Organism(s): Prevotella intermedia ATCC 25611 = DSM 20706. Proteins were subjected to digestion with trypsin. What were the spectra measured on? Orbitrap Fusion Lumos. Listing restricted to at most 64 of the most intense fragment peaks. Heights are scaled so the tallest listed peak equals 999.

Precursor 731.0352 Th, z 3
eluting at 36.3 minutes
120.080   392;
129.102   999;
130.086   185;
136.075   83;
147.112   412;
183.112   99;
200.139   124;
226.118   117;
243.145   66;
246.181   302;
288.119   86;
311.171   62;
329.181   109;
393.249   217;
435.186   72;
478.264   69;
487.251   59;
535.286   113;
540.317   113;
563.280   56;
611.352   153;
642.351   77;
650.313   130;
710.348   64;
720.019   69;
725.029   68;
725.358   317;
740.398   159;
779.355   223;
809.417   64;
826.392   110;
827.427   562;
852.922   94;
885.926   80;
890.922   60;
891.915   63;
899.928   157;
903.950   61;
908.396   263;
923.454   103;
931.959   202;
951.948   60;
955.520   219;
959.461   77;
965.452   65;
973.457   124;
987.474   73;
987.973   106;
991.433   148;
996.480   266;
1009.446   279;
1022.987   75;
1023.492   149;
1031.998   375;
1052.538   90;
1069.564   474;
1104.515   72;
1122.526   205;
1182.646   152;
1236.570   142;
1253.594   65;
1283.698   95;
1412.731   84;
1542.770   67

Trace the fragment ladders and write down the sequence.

The precursor ion (m/z 731.0352, charge 3+) has a neutral mass of 2190.084 Da.

y series from the C-terminal end, starting value H2O + H+ (19.018):
y1 147.112: +128.094 = K
y2 246.181: +99.069 = V
y3 393.249: +147.068 = F
y4 540.317: +147.068 = F
y5 611.352: +71.035 = A
y6 740.398: +129.046 = E
y7 827.427: +87.029 = S
y8 955.520: +128.093 = K
y9 1069.564: +114.044 = N
y10 1182.646: +113.082 = L/I
y11 1283.698: +101.052 = T
y12 1412.731: +129.033 = E
Last y -> MH+ (whole peptide): 778.36 = a stretch of undetermined residues

b series from the N-terminal end, starting value H+ (1.007):
b2 200.139: +199.132 = a gap that may be A + K (this step gives no order)
b3 329.181: +129.042 = E
b5 487.251: +158.070 = a gap that may be A + S, or G + T (this step gives no order)
b6 650.313: +163.062 = Y
b7 779.355: +129.042 = E
b8 908.396: +129.041 = E
b9 1009.446: +101.050 = T
b10 1122.526: +113.080 = L/I
b11 1236.570: +114.044 = N

What the steps support is [199.132 Da]E[158.070 Da]YEETLNKSEAFFVK; they leave the rest open. Leu and Ile weigh the same, so both are written L.

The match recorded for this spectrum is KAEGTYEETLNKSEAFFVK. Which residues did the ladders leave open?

199.132: KA, 199.132 by calculation
158.070: GT, 158.069 by calculation
Its calculated mass is 2190.084 Da, and the precursor gives 2190.084.

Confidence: confident, 99%
Peaks accounted for: 120.080: imm. F, 129.102: y(1)-H2O, 130.086: y(1)-NH3, 136.075: imm. Y, 147.112: y(1), 183.112: b(2)-NH3, 200.139: b(2), 243.145: internal NK, 246.181: y(2), 288.119: internal EGT, 311.171: b(3)-H2O, 329.181: b(3), 393.249: y(3), 435.186: internal SEAF, 478.264: y(8)++, 487.251: b(5), 535.286: y(9)++, 540.317: y(4), 611.352: y(5), 642.351: y(11)++, 650.313: b(6), 725.029: p-H2O+++, 725.358: p-NH3+++, 740.398: y(6), 779.355: b(7), 809.417: y(7)-H2O, 826.392: b(15)++, 827.427: y(7), 852.922: y(14)++, 890.922: b(16)-H2O++, 899.928: b(16)++, 908.396: b(8), 923.454: y(16)-NH3++, 931.959: y(16)++, 955.520: y(8), 973.457: b(17)++, 987.474: y(17)-H2O++, 987.973: y(17)-NH3++, 991.433: b(9)-H2O, 996.480: y(17)++, 1009.446: b(9), 1022.987: b(18)++, 1023.492: y(18)-NH3++, 1031.998: y(18)++, 1052.538: y(9)-NH3, 1069.564: y(9), 1104.515: b(10)-H2O, 1122.526: b(10), 1182.646: y(10), 1236.570: b(11), 1283.698: y(11), 1412.731: y(12)